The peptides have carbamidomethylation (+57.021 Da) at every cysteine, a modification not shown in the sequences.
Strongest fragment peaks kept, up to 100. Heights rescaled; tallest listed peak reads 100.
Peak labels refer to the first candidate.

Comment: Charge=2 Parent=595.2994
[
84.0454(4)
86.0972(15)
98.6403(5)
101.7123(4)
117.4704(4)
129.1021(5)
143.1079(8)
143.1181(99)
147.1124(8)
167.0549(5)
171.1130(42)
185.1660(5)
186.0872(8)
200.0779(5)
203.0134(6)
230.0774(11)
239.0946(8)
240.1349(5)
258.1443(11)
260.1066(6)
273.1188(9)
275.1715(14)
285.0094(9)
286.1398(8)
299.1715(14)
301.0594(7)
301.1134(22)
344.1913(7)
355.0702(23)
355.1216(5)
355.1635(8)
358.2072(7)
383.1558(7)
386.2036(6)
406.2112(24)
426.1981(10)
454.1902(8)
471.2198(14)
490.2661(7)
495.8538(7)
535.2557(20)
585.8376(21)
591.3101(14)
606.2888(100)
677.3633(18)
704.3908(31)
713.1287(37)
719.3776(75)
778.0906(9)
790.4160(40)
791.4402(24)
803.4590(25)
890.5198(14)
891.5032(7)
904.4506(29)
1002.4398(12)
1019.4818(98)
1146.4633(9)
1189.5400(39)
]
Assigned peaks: 606.29: y5, 143.12: a2, 1019.48: y9, 719.38: y6, 171.11: b2, 790.42: y7, 904.45: y8, 406.21: y3, 301.11: DNA internal, 535.26: y4, 86.10: immonium L/I, 275.17: y2, 299.17: NAI internal, 471.22: b5, 258.14: a3, 230.08: DN internal, 186.09: NA internal, 454.19: b5-NH3, 147.11: y1, 286.14: b3, 383.16: b4-NH3, 260.11: MQ internal, 129.10: y1-H2O, 84.05: immonium E-H2O
Possible identities:
  AVDNAIAEMQK (prob. 99%)
Modifications: none
Formula: C49H84N14O18S
Theoretical neutral mass: 1188.5809 Da
Precursor error: +2.8 ppm
Cleavages seen: 9 of 10

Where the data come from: Organism(s): Salmonella enterica subsp. enterica serovar Typhimurium str. 14028S. Recorded for this sample: strain: 14028s (NCTC 12023); genotype: wild type; material: whole cell lysate; treatment: growth temperature 20 °C; medium: LB medium. For digestion, trypsin was used. The instrument used was Q Exactive.